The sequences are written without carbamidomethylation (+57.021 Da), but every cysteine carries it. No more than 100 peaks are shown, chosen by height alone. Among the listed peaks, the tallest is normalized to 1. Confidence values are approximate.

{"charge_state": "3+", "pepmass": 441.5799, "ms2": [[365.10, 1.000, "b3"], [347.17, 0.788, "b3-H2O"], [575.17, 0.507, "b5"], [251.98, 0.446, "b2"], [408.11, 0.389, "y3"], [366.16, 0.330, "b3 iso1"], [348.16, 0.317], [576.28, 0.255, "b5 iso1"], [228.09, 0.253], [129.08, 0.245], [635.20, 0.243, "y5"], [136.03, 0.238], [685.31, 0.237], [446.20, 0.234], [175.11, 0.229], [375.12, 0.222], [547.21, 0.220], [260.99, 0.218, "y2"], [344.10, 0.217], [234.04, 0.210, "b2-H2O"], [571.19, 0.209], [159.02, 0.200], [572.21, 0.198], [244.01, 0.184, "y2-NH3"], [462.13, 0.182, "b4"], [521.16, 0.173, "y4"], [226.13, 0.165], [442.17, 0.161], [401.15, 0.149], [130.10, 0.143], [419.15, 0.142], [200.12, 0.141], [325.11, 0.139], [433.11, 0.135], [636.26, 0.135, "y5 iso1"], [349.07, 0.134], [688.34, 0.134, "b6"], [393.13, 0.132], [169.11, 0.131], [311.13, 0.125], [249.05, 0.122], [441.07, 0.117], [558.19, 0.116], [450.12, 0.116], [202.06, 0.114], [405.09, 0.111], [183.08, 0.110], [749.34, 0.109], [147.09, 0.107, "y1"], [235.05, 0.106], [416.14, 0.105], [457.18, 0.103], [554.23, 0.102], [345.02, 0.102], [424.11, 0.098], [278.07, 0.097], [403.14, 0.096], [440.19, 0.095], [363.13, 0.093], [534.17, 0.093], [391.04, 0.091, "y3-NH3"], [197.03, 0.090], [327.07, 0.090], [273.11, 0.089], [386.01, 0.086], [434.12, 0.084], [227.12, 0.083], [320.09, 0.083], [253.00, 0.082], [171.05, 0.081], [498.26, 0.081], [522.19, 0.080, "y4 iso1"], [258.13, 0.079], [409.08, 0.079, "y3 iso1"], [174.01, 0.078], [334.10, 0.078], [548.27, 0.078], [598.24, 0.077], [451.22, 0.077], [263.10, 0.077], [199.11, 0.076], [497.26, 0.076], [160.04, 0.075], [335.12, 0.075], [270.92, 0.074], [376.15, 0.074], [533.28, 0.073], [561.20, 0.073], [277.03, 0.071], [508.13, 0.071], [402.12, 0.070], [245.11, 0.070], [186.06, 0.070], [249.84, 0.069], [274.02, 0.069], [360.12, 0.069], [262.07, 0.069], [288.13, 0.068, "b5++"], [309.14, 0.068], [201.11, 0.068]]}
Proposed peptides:
* HNLPLINIM[Oxidation]NK (0.99)
Chemical formula: C58H99N17O16S
Calculated monoisotopic mass: 1321.7176 Da
From protein: Valine--tRNA ligase (valS, Q10YZ0)
Location: 293-303
Neutral mass: 1321.718 Da

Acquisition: Sample: Trichodesmium erythraeum IMS101. Conditions of this sample: strain: IMS101. Digested with trypsin. Data were collected on Orbitrap Fusion. The fragment scans are low resolution (about ±0.5 m/z).